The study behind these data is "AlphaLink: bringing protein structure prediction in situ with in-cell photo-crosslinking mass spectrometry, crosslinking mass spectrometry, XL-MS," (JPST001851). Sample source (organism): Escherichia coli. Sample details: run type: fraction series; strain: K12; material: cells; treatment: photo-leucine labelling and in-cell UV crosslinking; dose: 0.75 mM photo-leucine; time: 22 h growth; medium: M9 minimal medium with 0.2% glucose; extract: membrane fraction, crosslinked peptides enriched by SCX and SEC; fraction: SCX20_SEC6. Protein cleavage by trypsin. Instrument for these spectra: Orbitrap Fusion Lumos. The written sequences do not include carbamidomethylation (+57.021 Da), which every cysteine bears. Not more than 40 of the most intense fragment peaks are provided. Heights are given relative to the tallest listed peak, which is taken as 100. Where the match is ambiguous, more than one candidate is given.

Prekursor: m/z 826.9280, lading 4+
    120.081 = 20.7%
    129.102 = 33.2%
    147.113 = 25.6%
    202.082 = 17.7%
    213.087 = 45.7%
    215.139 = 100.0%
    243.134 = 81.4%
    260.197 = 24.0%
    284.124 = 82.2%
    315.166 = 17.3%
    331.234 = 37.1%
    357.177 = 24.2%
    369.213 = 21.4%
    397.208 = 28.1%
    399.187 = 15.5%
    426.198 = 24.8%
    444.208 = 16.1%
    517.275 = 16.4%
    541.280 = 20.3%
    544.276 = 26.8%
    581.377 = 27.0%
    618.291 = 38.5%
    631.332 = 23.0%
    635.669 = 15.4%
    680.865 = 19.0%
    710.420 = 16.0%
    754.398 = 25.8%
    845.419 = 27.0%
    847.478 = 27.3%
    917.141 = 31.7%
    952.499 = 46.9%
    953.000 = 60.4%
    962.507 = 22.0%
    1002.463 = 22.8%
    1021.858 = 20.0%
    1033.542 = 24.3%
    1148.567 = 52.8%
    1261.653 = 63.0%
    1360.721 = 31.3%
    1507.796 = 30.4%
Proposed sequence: LENSLGGIKDM[Oxidation]GGLPDALFVIDADHEHIAIK
Assignment confidence: very strong
Molecular formula: C146H234N38O47S; Calculated mass: 3303.6809 Da; Precursor error: +0.6 ppm; Intensity explained: 84%; Backbone bonds with an ion: 16 of 30; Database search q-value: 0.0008; Protein: Small ribosomal subunit protein uS2 (rpsB, P0A7V2); Location: 144-174; Observed mass: 3303.683 Da
Marked peaks: a2 (215.139) | internal PDA (284.124) | b2 (243.134) | y11 (1261.653) | y17²⁺ isotope (953.000) | y10 (1148.567) | y17²⁺ (952.499) | internal PD (213.087) | y3 (331.234) | y1-H2O (129.102) | y12 (1360.721) | y13 (1507.796) | internal LPDA (397.208) | y7 (847.478) | y5 (581.377) | internal PDALF (544.276) | y13²⁺ (754.398) | y1 (147.113) | b4-H2O (426.198) | y9 (1033.542) | b3 (357.177) | y2 (260.197) | y11²⁺ (631.332) | y8 (962.507) | imm. F (120.081) | y12²⁺ (680.865) | internal NS (202.082) | internal NSL (315.166) | y9²⁺ (517.275) | b4 (444.208) | y6 (710.420)